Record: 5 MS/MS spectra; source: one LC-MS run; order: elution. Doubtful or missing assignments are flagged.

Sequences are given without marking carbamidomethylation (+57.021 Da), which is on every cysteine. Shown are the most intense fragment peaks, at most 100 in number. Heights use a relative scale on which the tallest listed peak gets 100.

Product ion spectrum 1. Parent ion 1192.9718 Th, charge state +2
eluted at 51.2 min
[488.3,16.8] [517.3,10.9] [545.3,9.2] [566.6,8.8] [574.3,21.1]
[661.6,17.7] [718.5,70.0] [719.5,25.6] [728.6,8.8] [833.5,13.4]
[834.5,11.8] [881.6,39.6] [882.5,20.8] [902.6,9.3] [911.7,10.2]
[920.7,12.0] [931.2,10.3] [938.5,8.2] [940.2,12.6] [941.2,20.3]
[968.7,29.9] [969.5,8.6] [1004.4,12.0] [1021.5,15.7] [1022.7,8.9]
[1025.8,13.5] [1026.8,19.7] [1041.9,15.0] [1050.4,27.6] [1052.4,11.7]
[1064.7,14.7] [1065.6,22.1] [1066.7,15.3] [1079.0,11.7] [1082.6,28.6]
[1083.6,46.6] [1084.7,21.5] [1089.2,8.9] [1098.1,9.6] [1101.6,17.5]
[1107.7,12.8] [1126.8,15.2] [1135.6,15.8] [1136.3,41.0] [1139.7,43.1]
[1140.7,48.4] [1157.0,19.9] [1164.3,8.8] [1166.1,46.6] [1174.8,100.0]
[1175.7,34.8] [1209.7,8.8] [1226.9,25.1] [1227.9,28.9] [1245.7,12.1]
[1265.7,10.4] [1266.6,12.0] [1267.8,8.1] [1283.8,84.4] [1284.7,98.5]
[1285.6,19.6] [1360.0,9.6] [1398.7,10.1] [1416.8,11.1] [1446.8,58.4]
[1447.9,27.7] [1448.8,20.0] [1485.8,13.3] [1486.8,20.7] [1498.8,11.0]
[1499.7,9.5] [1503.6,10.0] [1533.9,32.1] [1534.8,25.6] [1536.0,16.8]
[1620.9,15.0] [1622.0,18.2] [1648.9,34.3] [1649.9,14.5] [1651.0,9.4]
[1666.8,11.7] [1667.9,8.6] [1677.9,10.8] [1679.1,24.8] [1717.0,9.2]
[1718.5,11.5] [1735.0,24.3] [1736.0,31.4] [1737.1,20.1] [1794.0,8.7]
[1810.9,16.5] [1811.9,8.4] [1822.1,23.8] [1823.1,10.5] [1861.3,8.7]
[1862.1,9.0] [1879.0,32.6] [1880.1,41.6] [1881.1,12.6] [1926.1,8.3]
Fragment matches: 1284.7 = b(17)-H2O, 1283.8 = y(17), 718.5 = y(10), 1446.8 = y(18), 1140.7 = b(15)-H2O, 1083.6 = b(14)-H2O, 1139.7 = y(15), 1880.1 = y(24) isotope, 881.6 = y(11), 1648.9 = b(21)-H2O, 1879.0 = y(24), 1533.9 = y(19), 1736.0 = y(22) isotope, 968.7 = y(12), 1082.6 = y(14), 1447.9 = y(18) isotope, 719.5 = y(10) isotope, 1534.8 = y(19) isotope, 1735.0 = y(22), 1822.1 = y(23), 1065.6 = y(14)-NH3, 1084.7 = b(14)-H2O isotope, 574.3 = y(8), 882.5 = y(11) isotope, 1285.6 = b(17)-H2O isotope, 1622.0 = y(20) isotope, 661.6 = y(9), 1101.6 = b(14), 488.3 = b(7)-H2O, 1810.9 = b(23), 1066.7 = y(14)-NH3 isotope, 1620.9 = y(20), 1649.9 = b(21)-H2O isotope, 1025.8 = y(13), 833.5 = b(12)-H2O, 1485.8 = b(20)-H2O, 940.2 = y(24)^2+, 1245.7 = b(16), 1666.8 = b(21), 1416.8 = b(19), 517.3 = y(7), 1677.9 = y(21), 1823.1 = y(23) isotope, 1265.7 = y(17)-H2O, 911.7 = y(23)^2+, 1398.7 = b(19)-H2O, 545.3 = b(8)-H2O, 1209.7 = y(16)-NH3, 1164.3 = y(30)^2+, 969.5 = y(12) isotope, 1667.9 = b(21) isotope, 1811.9 = b(23) isotope, 938.5 = b(13)
Plausible peptides:
1. GGGGGGYGSGGSSYGSGGGSYGSGGGGGGGR with an M+1 precursor | 0.85
2. something unlisted | 0.15
Protein match: Keratin, type II cytoskeletal 1 (KRT1, P04264)
Order not fixed by the main ion series: G2-Y7, G15-S16, G25-R31

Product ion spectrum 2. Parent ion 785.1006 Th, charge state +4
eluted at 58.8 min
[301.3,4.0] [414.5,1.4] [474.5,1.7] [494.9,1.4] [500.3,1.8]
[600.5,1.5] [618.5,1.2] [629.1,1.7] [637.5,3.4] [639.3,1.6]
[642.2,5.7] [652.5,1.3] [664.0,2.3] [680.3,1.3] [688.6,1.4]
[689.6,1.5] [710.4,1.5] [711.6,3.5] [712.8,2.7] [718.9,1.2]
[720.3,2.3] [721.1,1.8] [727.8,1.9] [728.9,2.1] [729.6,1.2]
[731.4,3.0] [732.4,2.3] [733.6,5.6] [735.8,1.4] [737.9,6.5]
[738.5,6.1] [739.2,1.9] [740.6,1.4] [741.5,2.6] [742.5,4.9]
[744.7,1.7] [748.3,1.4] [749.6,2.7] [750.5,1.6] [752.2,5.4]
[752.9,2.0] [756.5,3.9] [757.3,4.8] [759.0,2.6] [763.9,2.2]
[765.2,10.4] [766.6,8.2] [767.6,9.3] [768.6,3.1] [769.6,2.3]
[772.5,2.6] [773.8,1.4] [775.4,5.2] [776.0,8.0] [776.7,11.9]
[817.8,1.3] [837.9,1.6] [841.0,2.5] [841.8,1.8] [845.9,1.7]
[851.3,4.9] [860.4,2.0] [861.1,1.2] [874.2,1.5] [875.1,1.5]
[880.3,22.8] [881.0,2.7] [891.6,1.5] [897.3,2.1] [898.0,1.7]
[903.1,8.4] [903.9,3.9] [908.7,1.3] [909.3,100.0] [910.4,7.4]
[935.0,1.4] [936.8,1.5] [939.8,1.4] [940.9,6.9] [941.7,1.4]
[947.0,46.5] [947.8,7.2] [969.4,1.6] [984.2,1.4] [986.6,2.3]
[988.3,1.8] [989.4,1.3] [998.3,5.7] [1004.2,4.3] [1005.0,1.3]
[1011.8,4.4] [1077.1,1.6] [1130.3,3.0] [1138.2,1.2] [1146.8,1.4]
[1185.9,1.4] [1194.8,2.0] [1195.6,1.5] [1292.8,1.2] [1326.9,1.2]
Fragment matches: 909.3 = b(24)^3+, 776.7 = y(13)^2+, 765.2 = y(19)^3+, 767.6 = y(13)-H2O^2+, 841.0 = y(14)^2+, 1194.8 = b(21)^2+
Plausible peptides:
1. N[Deamidated]GQISSEEPKQEEEREQGSDEISHHEK | 0.85
2. something unlisted | 0.15
Protein match: Caldesmon (CALD1, Q05682)
Order not fixed by the main ion series: N1-E8, P9-E13, R15-E21, I22-H24, H25-K27

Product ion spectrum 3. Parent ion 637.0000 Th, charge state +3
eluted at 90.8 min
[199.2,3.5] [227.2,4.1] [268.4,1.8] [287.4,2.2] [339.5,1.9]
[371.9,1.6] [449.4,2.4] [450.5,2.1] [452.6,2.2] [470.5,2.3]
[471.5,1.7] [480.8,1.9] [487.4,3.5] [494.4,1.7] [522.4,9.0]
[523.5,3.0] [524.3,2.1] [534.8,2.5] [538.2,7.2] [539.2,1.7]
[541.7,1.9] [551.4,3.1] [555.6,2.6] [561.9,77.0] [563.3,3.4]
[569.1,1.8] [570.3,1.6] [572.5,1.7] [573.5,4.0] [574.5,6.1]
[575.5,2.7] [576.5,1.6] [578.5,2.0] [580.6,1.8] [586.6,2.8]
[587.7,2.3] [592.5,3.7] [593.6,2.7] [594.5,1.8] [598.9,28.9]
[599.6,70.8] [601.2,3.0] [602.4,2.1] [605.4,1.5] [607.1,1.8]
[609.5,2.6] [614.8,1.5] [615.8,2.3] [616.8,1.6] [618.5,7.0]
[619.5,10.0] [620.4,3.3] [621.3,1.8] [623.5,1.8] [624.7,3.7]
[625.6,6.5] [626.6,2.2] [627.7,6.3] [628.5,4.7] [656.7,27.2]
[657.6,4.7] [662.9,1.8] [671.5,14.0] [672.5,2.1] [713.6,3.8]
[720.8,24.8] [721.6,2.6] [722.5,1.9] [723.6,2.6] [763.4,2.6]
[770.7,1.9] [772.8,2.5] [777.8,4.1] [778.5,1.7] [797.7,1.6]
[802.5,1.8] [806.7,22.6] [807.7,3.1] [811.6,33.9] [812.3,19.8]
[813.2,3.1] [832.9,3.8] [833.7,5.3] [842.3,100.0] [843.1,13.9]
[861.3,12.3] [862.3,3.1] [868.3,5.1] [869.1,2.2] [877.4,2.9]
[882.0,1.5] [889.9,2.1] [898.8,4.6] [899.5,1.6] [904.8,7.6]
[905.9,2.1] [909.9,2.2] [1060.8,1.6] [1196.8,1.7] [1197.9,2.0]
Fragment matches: 842.3 = y(14)^2+, 561.9 = y(14)^3+, 599.6 = y(15)^3+, 598.9 = y(9)^2+, 656.7 = y(10)^2+, 720.8 = y(11)^2+, 806.7 = y(13)^2+, 671.5 = y(5)-NH3, 227.2 = b(2), 573.5 = y(4), 713.6 = b(7), 199.2 = a(2), 672.5 = y(5)-NH3 isotope
Plausible peptides:
1. ILAGDKN[Deamidated]YITMDELRR | 0.95
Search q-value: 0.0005
Protein match: Alpha-actinin-1 (ACTN1, P12814)
Order not fixed by the main ion series: G4-D5, Y8-D12, E13-R16

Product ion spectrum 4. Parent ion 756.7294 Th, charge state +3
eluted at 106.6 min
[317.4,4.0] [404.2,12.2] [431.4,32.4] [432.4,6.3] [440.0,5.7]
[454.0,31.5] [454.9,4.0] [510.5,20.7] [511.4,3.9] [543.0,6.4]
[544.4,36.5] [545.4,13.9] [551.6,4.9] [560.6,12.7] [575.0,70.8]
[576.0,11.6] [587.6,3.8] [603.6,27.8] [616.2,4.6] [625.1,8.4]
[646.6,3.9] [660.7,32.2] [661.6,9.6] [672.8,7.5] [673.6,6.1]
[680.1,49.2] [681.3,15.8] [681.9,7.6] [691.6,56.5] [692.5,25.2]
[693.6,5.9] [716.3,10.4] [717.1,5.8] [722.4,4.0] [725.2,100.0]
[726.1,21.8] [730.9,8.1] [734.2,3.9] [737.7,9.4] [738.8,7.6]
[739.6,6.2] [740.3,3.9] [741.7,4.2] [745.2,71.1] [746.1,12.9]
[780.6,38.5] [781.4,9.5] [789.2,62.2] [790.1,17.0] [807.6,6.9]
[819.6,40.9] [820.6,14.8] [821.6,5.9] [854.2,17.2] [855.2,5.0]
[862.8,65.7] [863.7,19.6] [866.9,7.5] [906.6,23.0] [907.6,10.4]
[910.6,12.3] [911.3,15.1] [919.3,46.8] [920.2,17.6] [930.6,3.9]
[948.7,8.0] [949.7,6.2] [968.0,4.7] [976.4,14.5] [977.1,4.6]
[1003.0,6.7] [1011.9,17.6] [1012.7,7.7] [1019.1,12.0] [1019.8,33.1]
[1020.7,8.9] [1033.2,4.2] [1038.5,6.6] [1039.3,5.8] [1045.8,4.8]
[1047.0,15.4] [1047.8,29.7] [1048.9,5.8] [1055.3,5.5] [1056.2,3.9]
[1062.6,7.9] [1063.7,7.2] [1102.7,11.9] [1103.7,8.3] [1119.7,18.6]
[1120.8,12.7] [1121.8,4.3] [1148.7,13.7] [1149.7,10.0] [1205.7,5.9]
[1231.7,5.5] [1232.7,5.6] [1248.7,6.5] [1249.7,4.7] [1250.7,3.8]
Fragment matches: no assignments
Plausible peptides: not identified

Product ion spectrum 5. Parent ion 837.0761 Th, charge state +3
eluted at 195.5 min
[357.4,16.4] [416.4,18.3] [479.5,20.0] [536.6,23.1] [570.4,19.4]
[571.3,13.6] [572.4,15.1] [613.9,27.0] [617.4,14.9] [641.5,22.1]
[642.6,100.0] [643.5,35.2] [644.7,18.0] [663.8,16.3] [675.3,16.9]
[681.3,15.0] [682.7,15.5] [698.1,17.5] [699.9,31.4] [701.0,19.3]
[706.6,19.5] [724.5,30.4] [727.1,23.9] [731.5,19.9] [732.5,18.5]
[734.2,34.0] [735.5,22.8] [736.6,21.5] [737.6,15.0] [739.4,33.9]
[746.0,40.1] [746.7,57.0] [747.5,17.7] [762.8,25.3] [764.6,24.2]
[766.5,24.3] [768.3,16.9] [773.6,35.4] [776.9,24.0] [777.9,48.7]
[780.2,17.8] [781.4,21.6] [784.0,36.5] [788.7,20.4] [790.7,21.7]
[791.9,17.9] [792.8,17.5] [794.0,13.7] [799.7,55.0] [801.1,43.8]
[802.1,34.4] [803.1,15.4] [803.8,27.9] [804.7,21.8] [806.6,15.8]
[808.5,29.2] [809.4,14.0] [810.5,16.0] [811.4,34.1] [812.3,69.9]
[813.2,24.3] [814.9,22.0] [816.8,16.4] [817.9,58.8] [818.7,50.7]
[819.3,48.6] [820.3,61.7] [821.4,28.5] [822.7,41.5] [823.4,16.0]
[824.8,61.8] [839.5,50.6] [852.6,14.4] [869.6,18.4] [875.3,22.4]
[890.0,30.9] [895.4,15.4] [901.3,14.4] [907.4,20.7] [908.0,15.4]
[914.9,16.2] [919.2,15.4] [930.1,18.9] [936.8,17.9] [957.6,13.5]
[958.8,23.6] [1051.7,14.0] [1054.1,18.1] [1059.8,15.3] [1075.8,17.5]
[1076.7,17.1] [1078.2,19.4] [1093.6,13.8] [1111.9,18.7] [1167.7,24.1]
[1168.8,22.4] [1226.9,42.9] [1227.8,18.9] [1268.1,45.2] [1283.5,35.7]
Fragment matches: 642.6 = y(12)^2+, 1283.5 = y(12), 699.9 = y(13)^2+, 890.0 = b(17)^2+, 613.9 = b(11)^2+, 776.9 = b(15)^2+, 735.5 = y(14)^2+, 731.5 = y(6), 416.4 = y(3), 1093.6 = b(10)-H2O, 957.6 = y(8)
Plausible peptides:
1. KIDAAQNWLADPN[Deamidated]GGPEGEEQIR | 0.85
2. something unlisted | 0.15
Protein match: Vinculin (VCL, P18206)
Order not fixed by the main ion series: K1-L9, P12-G15, P16-E17, G18-E20, Q21-R23

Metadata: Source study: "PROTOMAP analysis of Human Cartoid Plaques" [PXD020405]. The sample derives from Homo sapiens. Sample conditions: material: carotid atherosclerotic plaque tissue; clinical group: carotid atherosclerosis; method: SDS-PAGE in-gel tryptic digest, label-free LC-MS/MS; fraction: gel band 5. enzyme=trypsin. MS2 fragmentation method: CID. Expect fragment mass errors of up to 0.5 m/z.